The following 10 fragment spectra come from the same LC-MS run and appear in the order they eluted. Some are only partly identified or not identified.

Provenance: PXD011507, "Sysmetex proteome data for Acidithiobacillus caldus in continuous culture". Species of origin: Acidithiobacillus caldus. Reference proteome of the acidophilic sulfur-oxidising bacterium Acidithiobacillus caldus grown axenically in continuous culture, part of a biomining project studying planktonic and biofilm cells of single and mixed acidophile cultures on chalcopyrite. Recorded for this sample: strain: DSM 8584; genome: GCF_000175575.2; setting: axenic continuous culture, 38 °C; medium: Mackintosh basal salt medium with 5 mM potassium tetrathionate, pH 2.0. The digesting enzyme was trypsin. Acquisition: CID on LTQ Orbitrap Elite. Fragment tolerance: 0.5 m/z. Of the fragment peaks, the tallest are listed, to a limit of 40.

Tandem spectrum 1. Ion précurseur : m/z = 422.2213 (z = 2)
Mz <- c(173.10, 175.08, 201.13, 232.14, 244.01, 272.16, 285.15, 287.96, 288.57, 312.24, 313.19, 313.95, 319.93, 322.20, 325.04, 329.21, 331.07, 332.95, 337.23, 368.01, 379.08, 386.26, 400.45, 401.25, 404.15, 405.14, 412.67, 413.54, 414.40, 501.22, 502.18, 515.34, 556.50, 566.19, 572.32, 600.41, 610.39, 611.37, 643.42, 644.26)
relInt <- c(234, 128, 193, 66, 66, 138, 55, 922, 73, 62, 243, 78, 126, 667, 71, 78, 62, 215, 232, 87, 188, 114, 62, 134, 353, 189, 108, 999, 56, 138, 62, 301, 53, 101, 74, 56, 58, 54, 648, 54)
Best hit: SLQENPR, 0.99
Bond coverage: 5 of 6
Protein: Uncharacterized protein (BAE27_15790, A0A1E7YXA0)
Taxon: Acidithiobacillus caldus
Observed mass: 842.428 Da
Assignments: [(173.10, "a2"), (175.08, "y1"), (201.13, "b2"), (272.16, "y2"), (312.24, "b3-NH3"), (322.20, "y5++"), (329.21, "b3"), (386.26, "y3"), (413.54, "p-H2O++"), (515.34, "y4"), (572.32, "b5"), (643.42, "y5"), (644.26, "y5 isotope")]

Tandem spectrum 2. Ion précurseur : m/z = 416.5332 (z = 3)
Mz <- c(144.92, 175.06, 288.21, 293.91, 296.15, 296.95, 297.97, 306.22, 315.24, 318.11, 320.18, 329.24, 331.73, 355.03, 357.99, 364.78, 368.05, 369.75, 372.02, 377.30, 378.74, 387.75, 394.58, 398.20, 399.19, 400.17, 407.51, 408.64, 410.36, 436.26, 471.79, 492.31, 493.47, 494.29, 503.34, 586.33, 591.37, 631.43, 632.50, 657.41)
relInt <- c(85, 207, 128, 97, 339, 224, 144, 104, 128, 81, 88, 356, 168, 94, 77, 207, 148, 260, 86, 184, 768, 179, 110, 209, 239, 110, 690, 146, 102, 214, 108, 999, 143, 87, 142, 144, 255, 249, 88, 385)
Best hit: ERGDGAAVDAMR, 0.99
Bond coverage: 6 of 11
Protein: Fructose-1,6-bisphosphatase (BAE27_14775, A0A1E7YJ03)
Taxon: Acidithiobacillus caldus
Observed mass: 1246.578 Da
Assignments: [(175.06, "y1"), (288.21, "y2-H2O"), (293.91, "b6++"), (296.15, "y5++"), (306.22, "y2"), (315.24, "a3"), (329.24, "b7++"), (331.73, "y6++"), (377.30, "y3"), (378.74, "b8++"), (436.26, "b9++"), (471.79, "b10++"), (492.31, "y4"), (493.47, "y4 isotope"), (586.33, "b6"), (591.37, "y5"), (657.41, "b7")]

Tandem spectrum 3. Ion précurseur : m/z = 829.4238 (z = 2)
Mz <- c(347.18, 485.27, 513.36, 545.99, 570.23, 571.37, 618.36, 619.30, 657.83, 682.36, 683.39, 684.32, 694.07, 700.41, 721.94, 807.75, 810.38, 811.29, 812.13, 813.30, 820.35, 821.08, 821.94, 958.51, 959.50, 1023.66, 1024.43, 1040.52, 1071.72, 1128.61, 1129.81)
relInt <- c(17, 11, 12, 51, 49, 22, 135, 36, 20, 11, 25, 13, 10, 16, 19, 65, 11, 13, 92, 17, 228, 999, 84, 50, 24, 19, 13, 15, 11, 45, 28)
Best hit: QSGAWGLKPDAAEATR, 0.90
Bond coverage: 5 of 15
Observed mass: 1656.833 Da
Assignments: [(347.18, "y3"), (570.23, "b6-NH3"), (571.37, "b6-NH3 isotope"), (618.36, "y6"), (619.30, "y6 isotope"), (657.83, "y12++"), (682.36, "b7-H2O"), (683.39, "b7-NH3"), (684.32, "b7-NH3 isotope"), (820.35, "p-H2O++"), (958.51, "y9"), (959.50, "y9 isotope"), (1040.52, "b10"), (1128.61, "y11"), (1129.81, "y11 isotope")]

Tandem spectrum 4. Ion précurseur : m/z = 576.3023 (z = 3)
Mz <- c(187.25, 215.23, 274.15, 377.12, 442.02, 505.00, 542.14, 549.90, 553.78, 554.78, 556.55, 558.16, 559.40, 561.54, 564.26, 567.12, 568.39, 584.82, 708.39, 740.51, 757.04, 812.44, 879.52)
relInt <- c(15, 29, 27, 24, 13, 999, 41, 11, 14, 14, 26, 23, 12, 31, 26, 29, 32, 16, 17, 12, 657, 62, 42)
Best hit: LTPAQDQELQNWRK, 0.60
Observed mass: 1725.885 Da
Assignments: [(215.23, "b2"), (505.00, "y12+++"), (757.04, "y12++")]

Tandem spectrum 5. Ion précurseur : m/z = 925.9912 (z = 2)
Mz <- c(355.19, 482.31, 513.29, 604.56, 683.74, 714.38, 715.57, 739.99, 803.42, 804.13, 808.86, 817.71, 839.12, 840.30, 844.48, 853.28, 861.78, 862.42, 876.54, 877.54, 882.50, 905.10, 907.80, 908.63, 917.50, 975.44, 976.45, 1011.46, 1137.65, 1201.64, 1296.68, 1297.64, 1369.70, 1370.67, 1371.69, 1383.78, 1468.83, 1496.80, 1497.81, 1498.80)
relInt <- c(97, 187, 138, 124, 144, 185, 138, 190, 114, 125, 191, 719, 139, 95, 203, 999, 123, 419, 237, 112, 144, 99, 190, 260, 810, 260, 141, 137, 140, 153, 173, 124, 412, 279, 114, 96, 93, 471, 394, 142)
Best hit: RVPETMPAETLASLHAK, 0.90
Bond coverage: 10 of 16
Protein: NAD(P)H dehydrogenase (quinone) (BAE27_12155, A0A1E7YKB1)
Taxon: Acidithiobacillus caldus
Observed mass: 1849.968 Da
Assignments: [(355.19, "y3"), (482.31, "b4"), (714.38, "b6"), (817.71, "b15++"), (839.12, "y16-H2O++"), (853.28, "b16++"), (882.50, "b8"), (1011.46, "b9"), (1137.65, "y11"), (1296.68, "b12"), (1297.64, "b12 isotope"), (1369.70, "y13"), (1370.67, "y13 isotope"), (1383.78, "b13"), (1468.83, "a14"), (1496.80, "b14"), (1497.81, "b14 isotope"), (1498.80, "y14")]

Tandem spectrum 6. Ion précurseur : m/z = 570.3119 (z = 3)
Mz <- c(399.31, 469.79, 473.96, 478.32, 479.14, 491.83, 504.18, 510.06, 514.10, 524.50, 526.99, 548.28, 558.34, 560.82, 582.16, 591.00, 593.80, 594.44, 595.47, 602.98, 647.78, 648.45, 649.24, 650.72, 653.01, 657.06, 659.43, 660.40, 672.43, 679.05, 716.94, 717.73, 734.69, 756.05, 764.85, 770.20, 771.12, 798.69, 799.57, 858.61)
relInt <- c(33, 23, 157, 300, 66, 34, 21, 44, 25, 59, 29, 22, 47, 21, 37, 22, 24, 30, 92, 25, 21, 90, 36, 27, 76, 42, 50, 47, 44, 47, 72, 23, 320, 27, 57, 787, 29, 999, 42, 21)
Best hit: LGAYDFIEKPLSLDK, 0.90
Bond coverage: 5 of 14
Protein: Transcriptional regulator (BAE27_15010, A0A1E7YIX6)
Taxon: Acidithiobacillus caldus
Observed mass: 1707.914 Da
Assignments: [(595.47, "y10++"), (672.43, "y6"), (734.69, "y12++"), (770.20, "y13++"), (798.69, "y14++")]

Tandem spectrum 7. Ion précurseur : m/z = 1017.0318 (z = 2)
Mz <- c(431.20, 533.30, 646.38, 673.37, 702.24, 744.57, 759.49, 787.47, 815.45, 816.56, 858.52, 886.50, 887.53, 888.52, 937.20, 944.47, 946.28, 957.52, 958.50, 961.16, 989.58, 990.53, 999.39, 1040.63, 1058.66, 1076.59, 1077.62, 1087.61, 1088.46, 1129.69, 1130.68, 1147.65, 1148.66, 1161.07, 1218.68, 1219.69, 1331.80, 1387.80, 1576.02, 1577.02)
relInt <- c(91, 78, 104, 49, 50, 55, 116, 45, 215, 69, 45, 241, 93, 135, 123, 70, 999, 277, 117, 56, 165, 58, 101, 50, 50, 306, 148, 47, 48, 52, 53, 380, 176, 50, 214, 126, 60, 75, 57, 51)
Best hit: AAPAFDELAASTEILETGVK, 0.99
Bond coverage: 10 of 19
Protein: ATP synthase subunit beta (atpD, A0A1E7YWP9)
Taxon: Acidithiobacillus caldus
Observed mass: 2032.049 Da
Assignments: [(533.30, "y5"), (646.38, "y6"), (702.24, "b7"), (759.49, "y7"), (787.47, "a8"), (815.45, "b8"), (816.56, "b8 isotope"), (858.52, "a9"), (886.50, "b9"), (887.53, "b9 isotope"), (888.52, "y8"), (937.20, "y18-H2O++"), (946.28, "y18++"), (957.52, "b10"), (958.50, "b10 isotope"), (989.58, "y9"), (990.53, "y9 isotope"), (1058.66, "y10-H2O"), (1076.59, "y10"), (1077.62, "y10 isotope"), (1129.69, "y11-H2O"), (1130.68, "y11-NH3"), (1147.65, "y11"), (1148.66, "y11 isotope"), (1218.68, "y12"), (1219.69, "y12 isotope"), (1331.80, "y13"), (1387.80, "b14")]

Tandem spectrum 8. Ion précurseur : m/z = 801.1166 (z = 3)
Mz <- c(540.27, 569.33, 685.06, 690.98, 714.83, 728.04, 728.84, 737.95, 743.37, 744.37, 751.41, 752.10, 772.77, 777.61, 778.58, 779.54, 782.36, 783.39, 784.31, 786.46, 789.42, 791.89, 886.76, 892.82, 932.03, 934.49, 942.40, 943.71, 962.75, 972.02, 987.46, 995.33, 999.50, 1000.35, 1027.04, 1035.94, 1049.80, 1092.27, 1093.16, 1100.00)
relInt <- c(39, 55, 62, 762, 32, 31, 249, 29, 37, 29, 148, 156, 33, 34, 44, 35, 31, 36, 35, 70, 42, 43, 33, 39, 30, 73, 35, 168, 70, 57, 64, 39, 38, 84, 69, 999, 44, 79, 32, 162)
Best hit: AFLPGSLVDVRPVRDVAYLEGK, 0.90
Bond coverage: 5 of 21
Protein: 30S ribosomal protein S1 (BAE27_06585, A0A1E7YN56)
Taxon: Acidithiobacillus caldus
Observed mass: 2400.328 Da
Assignments: [(690.98, "y19+++"), (728.84, "y20+++"), (751.41, "y13++"), (999.50, "b10"), (1035.94, "y19++"), (1092.27, "y20++"), (1100.00, "b20++")]

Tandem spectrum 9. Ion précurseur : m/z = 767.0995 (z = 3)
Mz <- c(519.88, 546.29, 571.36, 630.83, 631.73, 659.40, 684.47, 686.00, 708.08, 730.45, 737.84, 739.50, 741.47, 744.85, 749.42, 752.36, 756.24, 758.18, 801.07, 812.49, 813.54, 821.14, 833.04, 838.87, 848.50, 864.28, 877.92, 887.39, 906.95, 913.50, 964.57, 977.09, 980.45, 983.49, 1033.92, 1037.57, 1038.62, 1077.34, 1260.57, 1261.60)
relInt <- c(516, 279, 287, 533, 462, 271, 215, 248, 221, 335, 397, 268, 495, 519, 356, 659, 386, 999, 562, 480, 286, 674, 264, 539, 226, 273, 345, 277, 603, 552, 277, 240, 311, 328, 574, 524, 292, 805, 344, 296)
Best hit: LIITGGALGSQLMDAQALAQLSK, 0.90
Bond coverage: 10 of 22
Protein: Large ribosomal subunit protein uL10 (rplJ, A0A1E7YQY2)
Taxon: Acidithiobacillus caldus
Observed mass: 2298.277 Da
Assignments: [(546.29, "y5"), (659.40, "y6"), (686.00, "b14++"), (730.45, "y7"), (739.50, "b8"), (752.36, "y14++"), (821.14, "b17++"), (877.92, "b18++"), (977.09, "b20++"), (980.45, "y20++"), (1033.92, "b21++"), (1077.34, "b22++")]

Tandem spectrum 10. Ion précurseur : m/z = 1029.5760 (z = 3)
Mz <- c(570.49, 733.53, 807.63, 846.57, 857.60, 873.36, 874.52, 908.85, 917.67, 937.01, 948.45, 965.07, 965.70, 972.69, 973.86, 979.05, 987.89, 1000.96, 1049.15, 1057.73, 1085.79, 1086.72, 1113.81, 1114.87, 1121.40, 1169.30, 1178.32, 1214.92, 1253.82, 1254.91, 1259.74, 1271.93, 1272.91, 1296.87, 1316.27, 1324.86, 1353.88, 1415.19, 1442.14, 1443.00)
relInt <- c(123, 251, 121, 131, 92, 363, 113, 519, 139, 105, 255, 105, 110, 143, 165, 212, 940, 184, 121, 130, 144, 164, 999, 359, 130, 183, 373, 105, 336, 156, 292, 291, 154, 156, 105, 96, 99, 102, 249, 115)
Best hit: KVPLISGFIEPDVFAMAGTPVAIYNPVLK, 0.90
Bond coverage: 10 of 28
Protein: Porin (BAE27_10555, A0A1E7YSB3)
Taxon: Acidithiobacillus caldus
Observed mass: 3085.706 Da
Assignments: [(570.49, "y5"), (733.53, "y6"), (807.63, "b15++"), (846.57, "y7 or y16++"), (873.36, "b16++"), (908.85, "b17++"), (917.67, "y8"), (937.01, "b18++"), (987.89, "b19++"), (1057.73, "y20-H2O++"), (1085.79, "b21++"), (1113.81, "y10"), (1114.87, "y10 isotope"), (1121.40, "b22++"), (1214.92, "y11"), (1253.82, "y12-H2O"), (1254.91, "y12-H2O isotope"), (1271.93, "y12"), (1272.91, "y12 isotope"), (1296.87, "b12"), (1316.27, "b25++ or y25-H2O++"), (1324.86, "y13-H2O")]